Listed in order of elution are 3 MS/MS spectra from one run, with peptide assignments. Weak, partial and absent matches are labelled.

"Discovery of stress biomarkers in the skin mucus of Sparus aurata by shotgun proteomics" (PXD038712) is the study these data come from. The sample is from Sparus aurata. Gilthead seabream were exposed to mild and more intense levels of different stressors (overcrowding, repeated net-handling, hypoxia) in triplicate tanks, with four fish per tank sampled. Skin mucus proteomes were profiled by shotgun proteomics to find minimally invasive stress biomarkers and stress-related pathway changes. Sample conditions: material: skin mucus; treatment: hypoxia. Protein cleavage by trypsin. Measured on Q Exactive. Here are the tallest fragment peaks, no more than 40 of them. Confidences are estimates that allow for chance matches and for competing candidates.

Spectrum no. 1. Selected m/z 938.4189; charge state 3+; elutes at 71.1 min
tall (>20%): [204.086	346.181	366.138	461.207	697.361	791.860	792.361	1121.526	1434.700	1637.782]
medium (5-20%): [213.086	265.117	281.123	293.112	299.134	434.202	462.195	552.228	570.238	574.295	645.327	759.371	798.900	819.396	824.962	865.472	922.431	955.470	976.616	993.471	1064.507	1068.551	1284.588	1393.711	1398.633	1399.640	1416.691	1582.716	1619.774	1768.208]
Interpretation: not identified

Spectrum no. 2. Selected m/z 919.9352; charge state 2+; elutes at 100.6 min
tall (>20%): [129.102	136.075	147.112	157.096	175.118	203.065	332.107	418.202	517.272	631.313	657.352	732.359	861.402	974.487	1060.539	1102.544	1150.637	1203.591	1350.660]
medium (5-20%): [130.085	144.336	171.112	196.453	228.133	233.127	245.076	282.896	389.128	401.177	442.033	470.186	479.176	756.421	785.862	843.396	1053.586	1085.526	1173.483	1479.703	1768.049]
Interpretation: no peptide assigned

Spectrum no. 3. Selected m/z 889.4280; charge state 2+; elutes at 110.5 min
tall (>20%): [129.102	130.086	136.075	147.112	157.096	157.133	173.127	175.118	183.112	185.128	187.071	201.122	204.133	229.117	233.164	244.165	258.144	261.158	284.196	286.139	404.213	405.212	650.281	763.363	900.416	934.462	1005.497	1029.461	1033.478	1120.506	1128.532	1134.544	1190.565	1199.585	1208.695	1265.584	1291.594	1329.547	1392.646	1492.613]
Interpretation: unidentified